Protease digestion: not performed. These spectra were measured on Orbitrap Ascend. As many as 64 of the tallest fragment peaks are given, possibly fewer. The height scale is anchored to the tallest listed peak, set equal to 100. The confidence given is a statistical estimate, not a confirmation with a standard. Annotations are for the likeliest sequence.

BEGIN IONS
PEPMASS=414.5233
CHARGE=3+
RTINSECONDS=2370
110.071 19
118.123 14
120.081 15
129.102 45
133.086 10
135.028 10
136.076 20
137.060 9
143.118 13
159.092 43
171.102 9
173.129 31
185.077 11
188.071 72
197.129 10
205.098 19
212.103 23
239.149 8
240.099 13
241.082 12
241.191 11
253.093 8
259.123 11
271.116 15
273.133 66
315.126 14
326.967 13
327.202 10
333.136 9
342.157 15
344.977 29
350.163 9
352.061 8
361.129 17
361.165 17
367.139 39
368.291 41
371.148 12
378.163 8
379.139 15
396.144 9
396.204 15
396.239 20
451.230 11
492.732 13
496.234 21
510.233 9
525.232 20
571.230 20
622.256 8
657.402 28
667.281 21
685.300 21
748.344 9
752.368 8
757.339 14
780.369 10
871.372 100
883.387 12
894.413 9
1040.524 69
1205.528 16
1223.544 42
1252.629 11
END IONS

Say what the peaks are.
871.372 y7
159.092 imm(W)
367.139 internal NDH
525.232 b5-18
571.230 y4
110.071 imm(H)
205.098 y1
342.157 y2
240.099 b2-18
492.732 y8(2+)
241.082 b2-17
883.387 b8-17
350.163 y5(2+)
510.233 b9-18(2+)

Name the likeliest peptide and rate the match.
QEIGDKNDHW 99%

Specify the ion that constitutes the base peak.
The ion observed at m/z 871.372 is y7. It represents the last 7 residues (GDKNDHW), charge 1+.

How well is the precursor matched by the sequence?
The theoretical m/z is 414.5230, which gives an error of +0.6 ppm.